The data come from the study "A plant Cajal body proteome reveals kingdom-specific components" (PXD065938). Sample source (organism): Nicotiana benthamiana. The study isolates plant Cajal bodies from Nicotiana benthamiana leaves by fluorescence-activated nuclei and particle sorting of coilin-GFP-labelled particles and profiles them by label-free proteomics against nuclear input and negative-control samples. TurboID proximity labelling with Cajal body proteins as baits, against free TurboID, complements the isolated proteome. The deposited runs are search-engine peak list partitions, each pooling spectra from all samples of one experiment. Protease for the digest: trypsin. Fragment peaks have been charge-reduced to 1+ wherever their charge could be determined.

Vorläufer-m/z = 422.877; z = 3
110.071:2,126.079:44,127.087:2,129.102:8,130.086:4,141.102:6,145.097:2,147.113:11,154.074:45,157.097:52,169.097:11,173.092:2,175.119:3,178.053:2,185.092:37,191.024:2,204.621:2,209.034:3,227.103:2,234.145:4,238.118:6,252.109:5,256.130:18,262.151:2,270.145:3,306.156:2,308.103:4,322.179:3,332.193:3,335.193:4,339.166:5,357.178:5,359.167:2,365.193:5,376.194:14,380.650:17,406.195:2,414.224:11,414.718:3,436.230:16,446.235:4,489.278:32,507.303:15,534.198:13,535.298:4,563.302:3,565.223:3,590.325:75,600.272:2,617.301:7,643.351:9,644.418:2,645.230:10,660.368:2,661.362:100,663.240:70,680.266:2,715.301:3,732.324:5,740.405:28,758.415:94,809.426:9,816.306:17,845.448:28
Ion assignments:
436.230 → b5+
507.303 → a6+
147.113 → y1+
129.102 → y1-H2O+
617.301 → y6+
365.193 → b4+
732.324 → y7+
252.109 → b3+
130.086 → y1-NH3+
535.298 → b6+
446.235 → y4+
332.193 → y3+
715.301 → y7-NH3+
600.272 → y6-NH3+
110.071 → imm(H)
Leading candidate: GGHLAVDGNNGQK
Certainty: 90%
Lower-ranked matches: none
Calculated mass: 1265.6113 Da
Share of listed intensity explained: 10%